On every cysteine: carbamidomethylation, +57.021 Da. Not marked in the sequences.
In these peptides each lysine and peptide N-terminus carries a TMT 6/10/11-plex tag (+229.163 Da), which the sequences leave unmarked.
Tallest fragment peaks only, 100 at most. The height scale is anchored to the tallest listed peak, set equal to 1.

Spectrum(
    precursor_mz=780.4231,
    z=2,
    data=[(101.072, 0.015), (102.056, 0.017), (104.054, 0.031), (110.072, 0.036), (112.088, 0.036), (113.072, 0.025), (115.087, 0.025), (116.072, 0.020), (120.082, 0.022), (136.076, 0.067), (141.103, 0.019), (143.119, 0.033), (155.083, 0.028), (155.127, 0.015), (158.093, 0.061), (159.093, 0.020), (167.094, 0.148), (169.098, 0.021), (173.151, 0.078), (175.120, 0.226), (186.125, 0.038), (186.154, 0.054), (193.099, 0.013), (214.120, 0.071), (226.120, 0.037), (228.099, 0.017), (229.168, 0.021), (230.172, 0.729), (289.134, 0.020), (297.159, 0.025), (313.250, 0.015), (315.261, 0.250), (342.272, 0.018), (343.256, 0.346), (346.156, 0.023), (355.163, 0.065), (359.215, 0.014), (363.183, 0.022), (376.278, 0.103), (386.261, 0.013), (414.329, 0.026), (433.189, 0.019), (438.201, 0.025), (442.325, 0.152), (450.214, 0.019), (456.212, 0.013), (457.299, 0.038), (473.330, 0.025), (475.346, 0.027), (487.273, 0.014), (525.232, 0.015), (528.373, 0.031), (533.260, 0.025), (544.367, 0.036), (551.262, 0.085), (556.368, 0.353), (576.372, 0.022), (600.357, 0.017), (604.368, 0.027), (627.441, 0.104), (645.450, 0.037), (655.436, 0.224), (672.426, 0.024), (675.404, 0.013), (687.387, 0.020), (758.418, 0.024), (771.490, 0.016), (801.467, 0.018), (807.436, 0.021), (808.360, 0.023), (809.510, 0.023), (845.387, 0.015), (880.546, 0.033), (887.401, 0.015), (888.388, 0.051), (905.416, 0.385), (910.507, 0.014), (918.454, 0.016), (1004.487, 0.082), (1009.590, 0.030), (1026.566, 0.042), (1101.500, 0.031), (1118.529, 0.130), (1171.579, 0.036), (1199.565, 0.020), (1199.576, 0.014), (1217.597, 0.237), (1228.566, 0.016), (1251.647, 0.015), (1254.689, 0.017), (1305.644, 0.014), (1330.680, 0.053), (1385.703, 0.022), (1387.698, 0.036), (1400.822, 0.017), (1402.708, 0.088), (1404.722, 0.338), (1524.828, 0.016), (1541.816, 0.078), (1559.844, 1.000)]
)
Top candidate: IVNVPGAETSGMR
Confidence: confident
Also possible: nothing close
Molecular formula: C63[13C]4H115N18[15N]O21S; Calculated monoisotopic mass: 1558.8340 Da; Intensity explained: 70%; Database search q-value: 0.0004
Interpreted peaks: [(1559.844, "precursor"), (230.172, "whole tag"), (905.416, "y9"), (556.368, "b3"), (343.256, "b1"), (315.261, "a1"), (1217.597, "y12"), (175.120, "y1"), (655.436, "b4"), (442.325, "b2"), (1118.529, "y11"), (627.441, "a4"), (551.262, "y5"), (1004.487, "y10"), (214.120, "internal VN"), (355.163, "internal PGAE"), (158.093, "y1-NH3"), (888.388, "y9-NH3"), (186.125, "internal VN-CO"), (226.120, "internal PGA"), (112.088, "imm(R-NH3)"), (880.546, "b7"), (1101.500, "y11-NH3"), (528.373, "a3"), (104.054, "imm(M)"), (1009.590, "b8"), (155.083, "internal PG"), (414.329, "a2"), (346.156, "y3-NH3"), (808.360, "y8"), (809.510, "b6"), (363.183, "y3"), (289.134, "y2-NH3"), (450.214, "y4"), (433.189, "y4-NH3"), (1254.689, "b11"), (102.056, "imm(E)"), (887.401, "y9-H2O"), (456.212, "internal PGAET")]

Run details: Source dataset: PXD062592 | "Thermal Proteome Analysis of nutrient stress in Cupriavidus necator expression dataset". This sample is of Cupriavidus necator H16 origin. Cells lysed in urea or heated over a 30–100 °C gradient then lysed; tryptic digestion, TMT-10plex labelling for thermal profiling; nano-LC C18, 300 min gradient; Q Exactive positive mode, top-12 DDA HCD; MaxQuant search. Recorded for this sample: strain: H16; material: cells. The proteins were cleaved with trypsin. Mass spectrometer: Q Exactive. Processing: isotope clusters collapsed and converted to charge 1; other peaks left as measured.